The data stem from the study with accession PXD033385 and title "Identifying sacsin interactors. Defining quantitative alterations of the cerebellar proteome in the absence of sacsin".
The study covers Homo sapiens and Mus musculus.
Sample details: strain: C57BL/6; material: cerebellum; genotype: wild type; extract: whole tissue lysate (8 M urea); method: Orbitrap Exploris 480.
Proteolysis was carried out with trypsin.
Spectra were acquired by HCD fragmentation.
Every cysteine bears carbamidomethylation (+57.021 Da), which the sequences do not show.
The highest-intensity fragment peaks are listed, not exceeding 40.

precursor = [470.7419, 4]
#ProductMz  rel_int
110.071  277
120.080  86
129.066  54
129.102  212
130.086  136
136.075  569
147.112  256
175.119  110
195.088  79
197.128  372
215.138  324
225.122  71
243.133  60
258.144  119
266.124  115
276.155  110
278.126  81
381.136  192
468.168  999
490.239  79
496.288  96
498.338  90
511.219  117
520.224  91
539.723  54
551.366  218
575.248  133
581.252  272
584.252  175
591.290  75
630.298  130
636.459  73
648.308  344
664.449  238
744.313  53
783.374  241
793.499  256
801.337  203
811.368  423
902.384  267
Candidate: KEAAPDKHVQQGTEWR, strong
Formula: C81H126N26O26 | Theoretical neutral mass: 1878.9337 Da | Mass error: +2.6 ppm | Matched intensity: 14% | Backbone bonds with an ion: 5 of 15 | Observed mass: 1878.938 Da | Residues whose order the peaks leave open: K1-E2, A3-Q11, E14-W15
Peak labels: 110.071 is imm(H), 175.119 is y1, 258.144 is b2, 490.239 is y3, 591.290 is y4, 630.298 is y5-H2O, 648.308 is y5